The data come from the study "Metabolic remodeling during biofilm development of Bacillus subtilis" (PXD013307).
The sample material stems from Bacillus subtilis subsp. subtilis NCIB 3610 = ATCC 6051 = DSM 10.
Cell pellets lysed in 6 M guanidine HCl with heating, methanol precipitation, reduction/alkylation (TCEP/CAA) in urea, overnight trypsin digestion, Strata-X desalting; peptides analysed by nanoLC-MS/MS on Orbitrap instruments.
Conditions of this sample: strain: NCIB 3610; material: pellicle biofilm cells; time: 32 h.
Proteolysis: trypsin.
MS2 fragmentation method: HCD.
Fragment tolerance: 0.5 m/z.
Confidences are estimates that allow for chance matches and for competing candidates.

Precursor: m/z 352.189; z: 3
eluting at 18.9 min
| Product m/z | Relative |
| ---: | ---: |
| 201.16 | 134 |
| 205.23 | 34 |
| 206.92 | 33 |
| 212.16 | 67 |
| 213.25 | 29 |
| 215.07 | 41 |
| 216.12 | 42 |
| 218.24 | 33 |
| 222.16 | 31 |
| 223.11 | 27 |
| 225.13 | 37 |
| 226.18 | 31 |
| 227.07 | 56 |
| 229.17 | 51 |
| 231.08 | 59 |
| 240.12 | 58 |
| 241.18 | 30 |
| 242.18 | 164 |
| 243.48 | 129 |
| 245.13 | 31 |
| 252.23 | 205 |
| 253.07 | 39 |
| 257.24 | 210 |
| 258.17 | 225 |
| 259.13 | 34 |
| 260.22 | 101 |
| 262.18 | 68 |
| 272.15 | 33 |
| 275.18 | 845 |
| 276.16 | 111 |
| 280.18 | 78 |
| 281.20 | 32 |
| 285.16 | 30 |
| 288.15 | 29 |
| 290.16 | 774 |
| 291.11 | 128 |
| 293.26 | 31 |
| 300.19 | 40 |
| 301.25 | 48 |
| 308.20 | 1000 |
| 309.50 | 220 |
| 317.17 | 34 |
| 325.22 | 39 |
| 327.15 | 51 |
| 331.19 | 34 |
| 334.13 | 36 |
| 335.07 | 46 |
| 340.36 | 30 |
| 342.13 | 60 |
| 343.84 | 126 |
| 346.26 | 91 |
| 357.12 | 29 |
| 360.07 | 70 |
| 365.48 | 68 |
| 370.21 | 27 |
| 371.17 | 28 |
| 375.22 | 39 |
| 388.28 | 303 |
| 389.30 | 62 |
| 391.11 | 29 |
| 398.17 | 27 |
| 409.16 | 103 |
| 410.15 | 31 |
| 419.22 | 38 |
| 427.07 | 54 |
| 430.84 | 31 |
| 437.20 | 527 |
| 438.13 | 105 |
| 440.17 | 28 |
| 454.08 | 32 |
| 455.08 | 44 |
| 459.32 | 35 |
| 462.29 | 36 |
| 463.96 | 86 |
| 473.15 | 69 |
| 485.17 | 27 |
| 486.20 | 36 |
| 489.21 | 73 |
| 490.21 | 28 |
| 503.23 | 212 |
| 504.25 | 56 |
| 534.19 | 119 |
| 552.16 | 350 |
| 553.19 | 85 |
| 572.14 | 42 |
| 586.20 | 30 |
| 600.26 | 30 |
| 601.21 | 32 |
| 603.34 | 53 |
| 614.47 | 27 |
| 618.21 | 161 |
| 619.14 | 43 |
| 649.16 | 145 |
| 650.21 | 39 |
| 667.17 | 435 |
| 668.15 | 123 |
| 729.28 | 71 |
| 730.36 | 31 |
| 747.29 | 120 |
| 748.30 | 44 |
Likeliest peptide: HGLEDDIKK (near certain, 99%)
Molecular formula: C45H75N13O16 | Calculated monoisotopic mass: 1053.5455 Da | Bond coverage: 5 of 8 | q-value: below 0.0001 | Protein's organism: Bacillus subtilis
Fragment annotation: 252.23 is y4(2+); 258.17 is y2-17; 275.18 is y2; 290.16 is b3-18; 308.20 is b3; 309.50 is y5(2+); 346.26 is p-18(3+); 388.28 is y3; 389.30 is y3 M+1; 437.20 is b4; 438.13 is b4 M+1; 503.23 is y4; 504.25 is y4 M+1; 534.19 is b5-18; 552.16 is b5; 553.19 is b5 M+1; 618.21 is y5; 619.14 is y5 M+1; 649.16 is b6-18; 650.21 is b6-18 M+1; 667.17 is b6; 668.15 is b6 M+1; 747.29 is y6; 748.30 is y6 M+1